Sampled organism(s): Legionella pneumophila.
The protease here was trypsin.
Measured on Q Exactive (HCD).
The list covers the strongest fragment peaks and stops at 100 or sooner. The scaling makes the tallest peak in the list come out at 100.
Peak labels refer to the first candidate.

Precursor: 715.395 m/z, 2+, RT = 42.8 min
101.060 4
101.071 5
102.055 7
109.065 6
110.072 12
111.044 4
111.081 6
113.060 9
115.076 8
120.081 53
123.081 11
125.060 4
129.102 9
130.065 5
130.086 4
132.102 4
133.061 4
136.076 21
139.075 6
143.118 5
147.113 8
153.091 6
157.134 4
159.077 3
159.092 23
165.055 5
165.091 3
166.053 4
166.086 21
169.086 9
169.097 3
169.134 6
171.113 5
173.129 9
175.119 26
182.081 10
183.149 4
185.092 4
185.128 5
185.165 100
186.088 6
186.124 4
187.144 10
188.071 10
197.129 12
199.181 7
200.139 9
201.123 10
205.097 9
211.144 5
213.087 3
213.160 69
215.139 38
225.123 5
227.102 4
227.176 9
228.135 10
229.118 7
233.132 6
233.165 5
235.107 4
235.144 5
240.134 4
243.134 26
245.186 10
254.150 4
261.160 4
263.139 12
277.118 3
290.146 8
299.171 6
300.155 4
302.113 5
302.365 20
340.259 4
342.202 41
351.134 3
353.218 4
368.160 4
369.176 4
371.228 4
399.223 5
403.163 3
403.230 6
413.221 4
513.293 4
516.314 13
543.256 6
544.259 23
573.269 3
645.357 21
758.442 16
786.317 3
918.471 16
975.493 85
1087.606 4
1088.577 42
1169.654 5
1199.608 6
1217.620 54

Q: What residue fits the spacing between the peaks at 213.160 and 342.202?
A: That is a gap of 129.042, so it matches glutamate (E) (residue mass 129.043).

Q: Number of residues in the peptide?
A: Residues: 12.

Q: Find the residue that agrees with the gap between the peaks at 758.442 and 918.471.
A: A residue mass of 160.031, that of cysteine (C) with carbamidomethylation, matches the observed gap of 160.029.

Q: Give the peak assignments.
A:
102.06: imm(E)
143.12: int(IG-CO)
171.11: int(IG)
175.12: y1
185.17: a2
199.18: int(LI-CO)
201.12: int(ID-CO)
213.16: b2
215.14: int(IE-CO)
225.12: int(IE-H2O)
227.18: int(LI)
229.12: int(ID)
243.13: int(IE)
290.15: y2
300.16: int(EIG)
342.20: b3
403.16: int(C[Carbamidomethyl]IE)
403.23: y3
516.31: y4
645.36: y5
758.44: y6
918.47: y7
975.49: y8
1088.58: y9
1199.61: y10-H2O
1217.62: y10

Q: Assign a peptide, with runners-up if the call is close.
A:
1. VIEIGC[Carbamidomethyl]IELIDR (highly likely)

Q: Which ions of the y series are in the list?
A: y1, y2, y3, y4, y5, y6, y7, y8, y9 and y10.

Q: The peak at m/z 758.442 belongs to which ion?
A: m/z 758.442 is labelled y6, which refers to the last 6 residues (IELIDR), charge 1+.

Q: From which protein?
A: DNA polymerase III subunit epsilon (dnaQ, A0A378K8H3), residues 39 to 50.

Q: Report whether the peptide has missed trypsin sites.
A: Missed cleavages: none.